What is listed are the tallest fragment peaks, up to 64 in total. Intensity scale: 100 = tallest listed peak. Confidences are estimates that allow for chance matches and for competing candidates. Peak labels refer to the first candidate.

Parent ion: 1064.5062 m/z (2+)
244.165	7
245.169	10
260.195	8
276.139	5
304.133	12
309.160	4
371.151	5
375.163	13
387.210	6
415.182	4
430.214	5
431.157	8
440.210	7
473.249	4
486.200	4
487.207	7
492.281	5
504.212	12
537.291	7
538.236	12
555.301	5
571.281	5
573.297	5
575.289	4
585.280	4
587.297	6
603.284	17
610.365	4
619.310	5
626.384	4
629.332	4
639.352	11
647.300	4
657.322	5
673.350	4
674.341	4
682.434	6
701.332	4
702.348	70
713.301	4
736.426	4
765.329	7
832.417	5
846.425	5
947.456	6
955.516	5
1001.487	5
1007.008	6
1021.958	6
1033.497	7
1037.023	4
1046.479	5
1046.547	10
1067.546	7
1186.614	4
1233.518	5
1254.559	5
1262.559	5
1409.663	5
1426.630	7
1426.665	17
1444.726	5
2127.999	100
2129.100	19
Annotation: y2 +PK 244.165, y4 +TF 492.281, y5 +F 639.352, y12 1426.665, b3 +M[+15.9949]GV 304.133, b5 +AE 504.212, b6 +V 603.284, b7 +V 702.348, b5-CH4SO 440.210, b5-H2O 486.200, a3 276.139, a6 575.289, precursor 2127.999
Match: M[+15.9949]GVAEVVPMDTDLDFTFPK
Certainty: highly likely, 90%
PTMs: oxidation on M1 | Chemical formula: C95H146N20O31S2 | Share of listed intensity explained: 47% | Taxon: Caulobacter vibrioides | Order not fixed by the main ion series: M1-V3, A4-E5, P8-D14, T16-F17, P18-K19

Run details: Sampled organism(s): Caulobacter vibrioides NA1000. Recorded for this sample: strain: NA1000; material: whole cells. The proteins had been digested by trypsin. For these measurements the instrument was timsTOF Pro.